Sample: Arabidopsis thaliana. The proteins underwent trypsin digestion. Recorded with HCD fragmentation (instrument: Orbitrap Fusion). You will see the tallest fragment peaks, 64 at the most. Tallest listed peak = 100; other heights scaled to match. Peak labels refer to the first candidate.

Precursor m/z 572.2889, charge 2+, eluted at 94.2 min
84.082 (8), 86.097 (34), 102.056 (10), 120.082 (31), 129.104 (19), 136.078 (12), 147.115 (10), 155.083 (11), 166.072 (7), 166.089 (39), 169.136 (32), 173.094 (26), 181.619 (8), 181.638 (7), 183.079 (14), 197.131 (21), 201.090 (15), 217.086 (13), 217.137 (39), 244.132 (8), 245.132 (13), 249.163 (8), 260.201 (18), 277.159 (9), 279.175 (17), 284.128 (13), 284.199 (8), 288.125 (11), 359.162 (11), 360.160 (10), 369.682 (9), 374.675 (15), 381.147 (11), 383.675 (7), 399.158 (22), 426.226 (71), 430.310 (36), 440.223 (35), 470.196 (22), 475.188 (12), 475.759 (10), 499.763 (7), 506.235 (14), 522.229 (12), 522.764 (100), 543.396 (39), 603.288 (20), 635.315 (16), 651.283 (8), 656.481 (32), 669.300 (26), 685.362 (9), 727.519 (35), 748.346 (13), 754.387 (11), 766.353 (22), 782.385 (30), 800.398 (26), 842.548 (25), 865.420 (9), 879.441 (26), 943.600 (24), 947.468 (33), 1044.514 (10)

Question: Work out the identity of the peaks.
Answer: 84.08 imm. K-NH3, 86.10 imm. L/I, 120.08 imm. F, 136.08 imm. Y, 166.09 y1, 169.14 a2, 197.13 b2, 277.16 y4-NH3 2+, 279.18 y2, 359.16 DDK internal, 360.16 PFD internal, 475.19 PFDD internal, 506.24 FDDK internal, 522.23 DDKY internal, 522.76 y8 2+, 603.29 PFDDK internal, 685.36 y5, 766.35 PFDDKY internal, 782.39 y6-H2O, 800.40 y6, 865.42 b7, 947.47 y7, 1044.51 y8

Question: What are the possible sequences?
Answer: VPFDDKYLF
Chance of being right: 99%

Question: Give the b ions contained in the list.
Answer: b2 and b7.